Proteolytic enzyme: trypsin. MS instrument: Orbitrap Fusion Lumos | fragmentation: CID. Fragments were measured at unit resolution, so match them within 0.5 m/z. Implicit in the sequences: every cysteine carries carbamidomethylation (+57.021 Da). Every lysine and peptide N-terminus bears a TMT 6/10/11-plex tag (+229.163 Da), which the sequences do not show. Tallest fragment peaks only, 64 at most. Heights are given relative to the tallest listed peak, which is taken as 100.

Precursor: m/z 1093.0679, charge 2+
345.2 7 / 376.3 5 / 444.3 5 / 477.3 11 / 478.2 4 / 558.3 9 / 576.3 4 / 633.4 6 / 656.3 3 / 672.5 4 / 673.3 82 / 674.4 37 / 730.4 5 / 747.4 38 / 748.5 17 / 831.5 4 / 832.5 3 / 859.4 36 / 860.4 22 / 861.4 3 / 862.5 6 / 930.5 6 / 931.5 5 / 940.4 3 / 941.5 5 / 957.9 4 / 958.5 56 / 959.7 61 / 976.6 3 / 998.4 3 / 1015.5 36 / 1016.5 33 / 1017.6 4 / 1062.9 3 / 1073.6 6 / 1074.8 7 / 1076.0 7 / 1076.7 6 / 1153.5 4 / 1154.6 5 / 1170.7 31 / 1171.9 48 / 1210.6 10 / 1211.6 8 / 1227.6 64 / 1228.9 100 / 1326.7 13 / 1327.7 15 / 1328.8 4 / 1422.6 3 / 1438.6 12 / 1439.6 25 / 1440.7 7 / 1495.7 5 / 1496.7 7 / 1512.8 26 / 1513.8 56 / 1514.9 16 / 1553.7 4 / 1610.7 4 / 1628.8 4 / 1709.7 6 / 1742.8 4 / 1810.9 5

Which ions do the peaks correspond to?
376.3  y1
477.3  y2
576.3  y3
633.4  y4
747.4  y5
862.5  y6
976.6  y7
1073.6  y8
1170.7  y9
1227.6  y10
1326.7  y11
1512.8  y12
345.2  b1
444.3  b2
558.3  b3
673.3  b4
859.4  b5
958.5  b6
1015.5  b7
1438.6  b11
730.4  y5-NH3
1153.5  y9-NH3
1210.6  y10-NH3
1495.7  y12-NH3
1610.7  y13-NH3
656.3  b4-NH3
940.4  b6-H2O
941.5  b6-NH3
998.4  b7-NH3
831.5  a5
930.5  a6
478.2  y2 13C
674.4  b4 13C
748.5  y5 13C
860.4  b5 13C
1211.6  y10-NH3 13C

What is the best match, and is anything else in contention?
  DVNDWVGPPNDNGVTK	almost certain, 99%

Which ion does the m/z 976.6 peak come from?
The ion y7 accounts for m/z 976.6: the last 7 residues (NDNGVTK), charge 1+.